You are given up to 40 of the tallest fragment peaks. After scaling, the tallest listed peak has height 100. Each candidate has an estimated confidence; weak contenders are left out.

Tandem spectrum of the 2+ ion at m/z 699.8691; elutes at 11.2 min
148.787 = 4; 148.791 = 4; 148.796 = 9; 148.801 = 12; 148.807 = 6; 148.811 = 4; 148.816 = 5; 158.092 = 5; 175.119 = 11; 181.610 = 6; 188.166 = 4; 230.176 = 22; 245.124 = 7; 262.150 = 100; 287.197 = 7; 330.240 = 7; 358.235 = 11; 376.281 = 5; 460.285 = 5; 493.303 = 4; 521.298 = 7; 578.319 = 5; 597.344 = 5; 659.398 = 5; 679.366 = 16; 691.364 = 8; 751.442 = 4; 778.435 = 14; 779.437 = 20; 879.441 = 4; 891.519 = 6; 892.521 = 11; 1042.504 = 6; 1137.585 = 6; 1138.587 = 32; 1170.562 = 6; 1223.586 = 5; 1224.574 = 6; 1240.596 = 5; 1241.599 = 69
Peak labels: 262.150 is y2 | 679.366 is b5 | 778.435 is b6 | 175.119 is y1 | 358.235 is b2 | 691.364 is parent-NH3 2+ | 287.197 is b1 | 245.124 is y2-NH3 | 330.240 is a2 | 521.298 is b3 | 1137.585 is b9 | 891.519 is b7 | 158.092 is y1-NH3 | 578.319 is b4 | 493.303 is a3
Match: [TMT6plex]-GAYGTVIMDSR (confidence 99%)
Modified residues: a TMT 6/10/11-plex tag on the N-terminus
Molecular formula: C57[13C]4H100N15[15N]O19S
Theoretical neutral mass: 1397.7176 Da
Share of listed intensity explained: 45%
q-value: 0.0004
Protein: Glutamine--fructose-6-phosphate aminotransferase [isomerizing] (glmS, Q8XEG2)
Taxon: Escherichia coli
Precursor neutral mass: 1397.724 Da
Order not fixed by the main ion series: M8-D9

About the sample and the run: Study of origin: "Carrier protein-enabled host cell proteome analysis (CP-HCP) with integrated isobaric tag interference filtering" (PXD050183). Material from Escherichia coli was analysed. Sample details: strain: DH5-alpha; material: cell lysate digest; medium: LB broth. Proteolysis: trypsin. Note that the data were acquired on Orbitrap Fusion with HCD fragmentation.